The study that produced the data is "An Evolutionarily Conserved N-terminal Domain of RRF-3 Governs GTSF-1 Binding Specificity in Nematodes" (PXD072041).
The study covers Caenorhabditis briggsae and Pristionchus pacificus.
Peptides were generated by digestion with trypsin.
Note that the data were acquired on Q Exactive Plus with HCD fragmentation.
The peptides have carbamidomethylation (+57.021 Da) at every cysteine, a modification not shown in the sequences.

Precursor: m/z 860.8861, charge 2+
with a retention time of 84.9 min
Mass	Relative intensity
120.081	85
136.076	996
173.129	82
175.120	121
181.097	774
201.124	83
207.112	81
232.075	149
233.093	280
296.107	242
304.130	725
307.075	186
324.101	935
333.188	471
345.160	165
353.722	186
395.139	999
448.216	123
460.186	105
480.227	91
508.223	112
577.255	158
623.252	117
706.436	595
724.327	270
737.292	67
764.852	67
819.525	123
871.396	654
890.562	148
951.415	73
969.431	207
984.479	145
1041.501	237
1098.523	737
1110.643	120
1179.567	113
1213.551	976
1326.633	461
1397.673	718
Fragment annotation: 175.120 = y1 +R | 333.188 = y3 +GT | 448.216 = y4 +D | 577.255 = y5 +E | 724.327 = y6 +F | 871.396 = y7 +F | 984.479 = y8 +I | 1041.501 = y9 +G | 1098.523 = y10 +G | 1213.551 = y11 +D | 1326.633 = y12 +L | 1397.673 = y13 +A | 324.101 = b2 +YC | 395.139 = b3 +A | 508.223 = b4 +L | 623.252 = b5 +D | 737.292 = b7 +GG | 296.107 = a2 | 480.227 = a4 | 232.075 = internal CA | 345.160 = internal CAL | 460.186 = internal CALD | 120.081 = F immonium | 136.076 = Y immonium
Top candidate: YCALDGGIFFEDGTR [moderate]; or YCAIDGGIFFEDGTR [very low]
Leucine and isoleucine cannot be told apart here.
Neutral mass: 1719.758 Da